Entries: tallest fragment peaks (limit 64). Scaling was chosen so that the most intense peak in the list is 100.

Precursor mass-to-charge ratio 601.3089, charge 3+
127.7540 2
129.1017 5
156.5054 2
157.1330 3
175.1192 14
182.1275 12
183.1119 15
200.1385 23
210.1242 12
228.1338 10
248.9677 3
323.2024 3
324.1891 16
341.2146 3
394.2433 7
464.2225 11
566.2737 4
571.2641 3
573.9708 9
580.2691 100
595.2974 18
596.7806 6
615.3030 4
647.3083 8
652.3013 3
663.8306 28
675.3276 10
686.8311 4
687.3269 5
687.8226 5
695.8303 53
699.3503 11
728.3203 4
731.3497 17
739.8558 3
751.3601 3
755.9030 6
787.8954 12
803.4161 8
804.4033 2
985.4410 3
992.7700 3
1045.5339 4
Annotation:
y1	175.12
y5	675.33
y6	803.42
y8	1045.53
y9^2	596.78
y10^2	647.31
y11^2	695.83
y12^2	731.35
y13^2	787.90
b2	228.13
b3	341.21
y10-CH4SO^2	615.30
y11-CH4SO^2	663.83
y11-H2O^2	686.83
y11-NH3^2	687.33
y12-CH4SO^2	699.35
b2-H2O	210.12
b3-H2O	323.20
b3-NH3	324.19
b4-H2O	394.24
a2	200.14
precursor-H2O^3	595.30
y11-NH3^2 isotope	687.82
Matches:
1. QVLAPTM(ox)NQKEEIER	0.99
Theoretical neutral mass: 1800.9040 Da
Bond coverage: 9 of 14
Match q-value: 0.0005

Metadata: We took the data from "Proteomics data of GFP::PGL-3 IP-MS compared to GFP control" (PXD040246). Biological source: Caenorhabditis elegans. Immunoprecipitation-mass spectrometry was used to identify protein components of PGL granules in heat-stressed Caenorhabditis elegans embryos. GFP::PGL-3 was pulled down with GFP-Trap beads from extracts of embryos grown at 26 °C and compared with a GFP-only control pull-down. Sample details: material: embryos; treatment: heat stress (26 °C); extract: GFP-Trap immunoprecipitation. Proteolysis was carried out with trypsin. MS instrument: Orbitrap Exploris 480 | fragmentation: HCD.